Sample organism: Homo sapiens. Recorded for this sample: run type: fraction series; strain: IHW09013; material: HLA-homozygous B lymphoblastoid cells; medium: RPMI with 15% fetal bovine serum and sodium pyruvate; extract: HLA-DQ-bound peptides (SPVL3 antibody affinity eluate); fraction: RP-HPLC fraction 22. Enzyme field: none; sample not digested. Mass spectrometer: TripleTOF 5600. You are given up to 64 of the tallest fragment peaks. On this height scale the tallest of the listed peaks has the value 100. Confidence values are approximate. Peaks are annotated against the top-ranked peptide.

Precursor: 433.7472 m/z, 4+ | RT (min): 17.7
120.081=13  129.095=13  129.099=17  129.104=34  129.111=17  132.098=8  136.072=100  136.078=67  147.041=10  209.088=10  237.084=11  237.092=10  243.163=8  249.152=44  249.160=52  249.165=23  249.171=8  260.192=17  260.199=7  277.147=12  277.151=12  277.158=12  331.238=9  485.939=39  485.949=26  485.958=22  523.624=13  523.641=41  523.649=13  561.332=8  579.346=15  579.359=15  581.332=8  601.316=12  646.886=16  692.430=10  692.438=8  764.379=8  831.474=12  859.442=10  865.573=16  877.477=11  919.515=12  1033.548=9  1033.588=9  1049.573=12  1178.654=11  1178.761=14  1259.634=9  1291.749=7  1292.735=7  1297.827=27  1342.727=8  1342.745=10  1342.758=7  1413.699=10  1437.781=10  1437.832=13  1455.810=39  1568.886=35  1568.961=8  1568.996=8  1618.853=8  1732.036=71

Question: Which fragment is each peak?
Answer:
| m/z | ion |
|---|---|
| 132.10 | y1 +L |
| 260.20 | y2 +K |
| 331.24 | y3 +A |
| 579.35 | y5 +FT |
| 692.44 | y6 +L |
| 1178.76 | y10 |
| 1292.74 | y11 +N |
| 646.89 | y11^2 |
| 1455.81 | y12 +Y |
| 485.95 | y12^3 |
| 1568.89 | y13 +L |
| 523.64 | y13^3 |
| 277.16 | b2 +YL |
| 243.16 | y2-NH3 |
| 561.33 | y5-H2O |
| 1033.59 | y9-NH3 |
| 581.33 | y10-NH3^2 |
| 1437.83 | y12-H2O |
| 249.16 | a2 |
| 120.08 | immonium F |
| 136.08 | immonium Y |

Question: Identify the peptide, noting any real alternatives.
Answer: YLYNKETKLFTAKL (prob. 99%)

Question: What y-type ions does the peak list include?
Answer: y1, y2, y3, y5, y6, y10, y11, y12 and y13.

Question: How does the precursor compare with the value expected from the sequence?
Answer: The calculated m/z equals 433.7475; accordingly, the error equals -0.6 ppm.